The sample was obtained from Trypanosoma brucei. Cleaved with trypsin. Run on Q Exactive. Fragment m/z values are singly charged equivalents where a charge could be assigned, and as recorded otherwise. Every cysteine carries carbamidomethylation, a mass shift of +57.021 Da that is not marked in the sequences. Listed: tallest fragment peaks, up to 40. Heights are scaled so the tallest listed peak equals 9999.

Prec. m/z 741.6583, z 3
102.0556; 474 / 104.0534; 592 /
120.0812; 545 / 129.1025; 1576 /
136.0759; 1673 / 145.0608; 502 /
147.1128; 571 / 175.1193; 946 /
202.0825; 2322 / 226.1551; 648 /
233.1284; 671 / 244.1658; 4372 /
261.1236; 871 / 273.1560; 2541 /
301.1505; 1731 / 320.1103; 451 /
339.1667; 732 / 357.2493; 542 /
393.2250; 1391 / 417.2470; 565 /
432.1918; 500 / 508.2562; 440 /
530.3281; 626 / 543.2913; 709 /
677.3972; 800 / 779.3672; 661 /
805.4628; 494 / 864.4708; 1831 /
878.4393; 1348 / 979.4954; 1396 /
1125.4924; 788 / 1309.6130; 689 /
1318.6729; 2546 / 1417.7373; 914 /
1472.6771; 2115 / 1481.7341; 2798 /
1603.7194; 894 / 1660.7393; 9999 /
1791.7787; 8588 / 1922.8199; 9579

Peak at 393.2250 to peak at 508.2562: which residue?
The spacing comes out at 115.0312. That corresponds to aspartate (D), residue mass 115.0269.

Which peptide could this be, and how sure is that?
{"SGGVMMGMYNTDDSIRDFAR": "99%"}

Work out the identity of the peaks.
* 175.12 = y1
* 393.23 = y3
* 508.26 = y4
* 864.47 = y7
* 979.50 = y8
* 1309.61 = y11
* 1472.68 = y12
* 1603.72 = y13
* 1660.74 = y14
* 1791.78 = y15
* 1922.82 = y16
* 145.06 = b2
* 202.08 = b3
* 301.15 = b4
* 432.19 = b5
* 273.16 = a4
* 320.11 = int. MMG
* 104.05 = immonium M
* 120.08 = immonium F
* 136.08 = immonium Y

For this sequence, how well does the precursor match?
Calculated m/z 741.6591 implies an error of -1.1 ppm.

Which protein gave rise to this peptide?
Isocitrate dehydrogenase [NADP] (Tb11.03.0230, Q387G0), residues 174 to 193.